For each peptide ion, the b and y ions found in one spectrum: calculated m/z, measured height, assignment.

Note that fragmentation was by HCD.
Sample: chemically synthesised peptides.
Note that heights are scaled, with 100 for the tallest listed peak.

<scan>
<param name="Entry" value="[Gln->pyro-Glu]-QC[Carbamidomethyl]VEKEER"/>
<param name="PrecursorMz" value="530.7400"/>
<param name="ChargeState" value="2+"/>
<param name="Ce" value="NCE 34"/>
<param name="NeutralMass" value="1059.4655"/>
<mz>272.070 690.342 561.299 433.204 175.119 371.138 789.410 304.162 395.209 345.674 757.319 475.224 500.181 281.153 886.361</mz>
<intensity>100 97 86 53 41 40 35 28 23 8 8 7 7 5 5</intensity>
<assignment>"b2" "y5" "y4" "y3" "y1" "b3" "y6" "y2" "y6(2+)" "y5(2+)" "b6" "y7(2+)" "b4" "y4(2+)" "b7"</assignment>
</scan>

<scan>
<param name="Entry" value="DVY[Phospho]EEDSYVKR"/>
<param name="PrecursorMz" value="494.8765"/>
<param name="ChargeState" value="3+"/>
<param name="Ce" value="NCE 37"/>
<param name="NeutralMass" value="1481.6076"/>
<mz>175.119 402.282 652.378 303.214 767.405 565.346 896.447 283.176 215.103 326.692 384.206 634.763 458.132 587.175 1025.490 201.645</mz>
<intensity>100 54 50 47 38 31 28 12 11 10 10 9 8 6 5 4</intensity>
<assignment>"y1" "y3" "y5" "y2" "y6" "y4" "y7" "y4(2+)" "b2" "y5(2+)" "y6(2+)" "y9(2+)" "b3" "b4" "y8" "y3(2+)"</assignment>
</scan>

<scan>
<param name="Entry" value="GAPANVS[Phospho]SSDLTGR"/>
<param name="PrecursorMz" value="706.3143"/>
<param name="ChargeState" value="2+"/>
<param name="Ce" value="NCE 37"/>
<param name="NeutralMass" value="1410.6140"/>
<mz>446.272 735.363 648.331 226.119 175.119 333.188 902.362 232.140 561.299 297.156 129.066 642.285 510.267</mz>
<intensity>100 76 53 45 41 39 35 29 27 11 9 9 7</intensity>
<assignment>"y4" "y7" "y6" "b3" "y1" "y3" "y8" "y2" "y5" "b4" "b2" "y12(2+)" "b6"</assignment>
</scan>

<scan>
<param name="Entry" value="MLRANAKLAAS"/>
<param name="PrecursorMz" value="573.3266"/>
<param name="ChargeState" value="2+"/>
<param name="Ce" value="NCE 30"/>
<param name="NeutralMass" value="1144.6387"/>
<mz>485.287 449.768 520.805 674.383 785.445 657.350 393.226 898.529 177.087 586.313 106.050 401.233 969.566 248.124 245.132 361.208 472.270 489.303 745.420 560.340</mz>
<intensity>100 76 61 49 49 34 27 16 13 11 7 7 7 5 4 4 3 3 2 1</intensity>
<assignment>"b9(2+)" "b8(2+)" "b10(2+)" "y7" "b7" "b6" "b7(2+)" "b8" "y2" "b5" "y1" "b3" "b9" "y3" "b2" "y4" "b4" "y5" "y8" "y6"</assignment>
</scan>

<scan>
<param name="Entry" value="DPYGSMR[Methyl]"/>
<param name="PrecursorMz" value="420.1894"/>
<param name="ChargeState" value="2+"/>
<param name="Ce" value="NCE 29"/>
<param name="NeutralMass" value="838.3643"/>
<mz>464.229 627.292 362.676 213.087 189.135 407.207 320.175 314.150 376.150 724.345 433.172</mz>
<intensity>100 78 22 18 10 10 5 3 3 3 1</intensity>
<assignment>"y4" "y5" "y6(2+)" "b2" "y1" "y3" "y2" "y5(2+)" "b3" "y6" "b4"</assignment>
</scan>

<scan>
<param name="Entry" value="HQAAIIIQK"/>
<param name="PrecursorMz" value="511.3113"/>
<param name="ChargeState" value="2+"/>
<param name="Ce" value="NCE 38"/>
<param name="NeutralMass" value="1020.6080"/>
<mz>521.283 634.367 408.199 266.125 147.113 275.171 388.255 337.162 747.451 501.340 756.498 884.556 317.687</mz>
<intensity>100 74 57 56 29 23 18 17 10 9 9 4 2</intensity>
<assignment>"b5" "b6" "b4" "b2" "y1" "y2" "y3" "b3" "b7" "y4" "y7" "y8" "b6(2+)"</assignment>
</scan>

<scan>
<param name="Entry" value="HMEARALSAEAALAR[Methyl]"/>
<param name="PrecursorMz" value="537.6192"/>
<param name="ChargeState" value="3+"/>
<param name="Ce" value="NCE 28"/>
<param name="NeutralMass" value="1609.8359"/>
<mz>737.396 671.875 607.354 269.107 548.764 515.330 584.282 619.801 189.135 444.293 802.442 448.724 644.373 405.208 715.410 373.256 260.172 313.147 348.666 398.149 571.836 676.343 711.862 915.526</mz>
<intensity>100 69 20 15 11 10 9 9 6 6 6 5 5 4 4 3 2 2 2 2 2 2 1 1</intensity>
<assignment>"y14(2+)" "y13(2+)" "y12(2+)" "b2" "b10(2+)" "y5" "b11(2+)" "b12(2+)" "y1" "y4" "y8" "b8(2+)" "y6" "b7(2+)" "y7" "y3" "y2" "b5(2+)" "b6(2+)" "b3" "y11(2+)" "b13(2+)" "b14(2+)" "y9"</assignment>
</scan>

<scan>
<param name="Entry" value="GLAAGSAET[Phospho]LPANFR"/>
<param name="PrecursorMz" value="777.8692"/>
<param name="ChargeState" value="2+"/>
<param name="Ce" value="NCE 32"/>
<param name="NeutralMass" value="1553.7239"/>
<mz>604.320 242.150 171.113 1242.551 175.119 717.404 322.187 313.187 436.230 1185.530</mz>
<intensity>100 39 24 17 15 15 11 8 8 6</intensity>
<assignment>"y5" "b3" "b2" "y11" "y1" "y6" "y2" "b4" "y3" "y10"</assignment>
</scan>

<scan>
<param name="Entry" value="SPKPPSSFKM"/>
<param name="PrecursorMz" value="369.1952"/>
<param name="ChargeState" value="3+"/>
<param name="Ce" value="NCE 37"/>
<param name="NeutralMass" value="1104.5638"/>
<mz>410.240 278.153 793.391 157.097 313.187 254.150 150.058 696.339 185.092 512.254 397.199 425.222 599.286 341.182 348.673 205.624</mz>
<intensity>100 98 62 61 61 54 48 45 43 22 18 17 17 12 9 5</intensity>
<assignment>"b4" "y2" "y7" "b3(2+)" "b3" "b5(2+)" "y1" "y6" "b2" "y4" "y7(2+)" "y3" "y5" "b7(2+)" "y6(2+)" "b4(2+)"</assignment>
</scan>

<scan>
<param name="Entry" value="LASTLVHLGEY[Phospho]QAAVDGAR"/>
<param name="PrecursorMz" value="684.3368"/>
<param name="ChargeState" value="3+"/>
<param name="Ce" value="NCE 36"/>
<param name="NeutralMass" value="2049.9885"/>
<mz>303.178 1216.499 588.310 185.128 733.825 659.347 175.119 517.273 1329.583 418.204 933.941 787.406 1466.642 783.359 1030.435 373.208 722.420 890.425 969.459 1264.597</mz>
<intensity>100 76 62 56 54 45 40 38 36 33 17 16 16 13 13 7 7 6 6 4</intensity>
<assignment>"y3" "y11" "y6" "b2" "y13(2+)" "y7" "y1" "y5" "y12" "y4" "y17(2+)" "y8" "y13" "y14(2+)" "y9" "b4" "b7" "y16(2+)" "y18(2+)" "b11"</assignment>
</scan>

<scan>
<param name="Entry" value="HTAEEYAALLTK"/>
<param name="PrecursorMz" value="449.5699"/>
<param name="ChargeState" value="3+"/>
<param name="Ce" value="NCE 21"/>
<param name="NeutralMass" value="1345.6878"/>
<mz>568.236 731.299 545.366 616.403 439.194 802.337 401.672 474.329 873.374 366.153 779.466 390.237 308.705 273.186 361.245 310.151 239.114 437.190 284.622 237.668 248.160</mz>
<intensity>100 49 42 35 26 18 16 15 14 12 10 9 8 7 7 5 4 4 3 2 2</intensity>
<assignment>"b5" "b6" "y5" "y6" "b4" "b7" "b7(2+)" "y4" "b8" "b6(2+)" "y7" "y7(2+)" "y6(2+)" "y5(2+)" "y3" "b3" "b2" "b8(2+)" "b5(2+)" "y4(2+)" "y2"</assignment>
</scan>

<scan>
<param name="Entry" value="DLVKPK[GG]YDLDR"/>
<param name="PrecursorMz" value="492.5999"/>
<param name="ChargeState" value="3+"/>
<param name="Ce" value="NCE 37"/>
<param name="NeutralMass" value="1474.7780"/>
<mz>510.759 1020.511 681.320 403.230 175.119 574.807 229.118 923.458 518.257 290.146 462.233 624.341 328.187</mz>
<intensity>100 97 42 35 34 30 22 22 21 5 4 3 2</intensity>
<assignment>"y7(2+)" "y7" "y5" "y3" "y1" "y8(2+)" "b2" "y6" "y4" "y2" "y6(2+)" "y9(2+)" "b3"</assignment>
</scan>

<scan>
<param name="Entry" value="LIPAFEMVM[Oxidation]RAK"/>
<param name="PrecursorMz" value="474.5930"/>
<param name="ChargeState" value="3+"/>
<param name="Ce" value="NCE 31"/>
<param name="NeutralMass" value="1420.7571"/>
<mz>598.302 549.775 514.257 227.175 751.395 521.286 620.355 1027.506 880.438 147.113 1098.543 440.723 374.251 376.201 218.150</mz>
<intensity>100 28 27 20 12 11 11 11 10 6 6 4 3 3 2</intensity>
<assignment>"y10(2+)" "y9(2+)" "y8(2+)" "b2" "y6" "y4" "y5" "y8" "y7" "y1" "y9" "y7(2+)" "y3" "y6(2+)" "y2"</assignment>
</scan>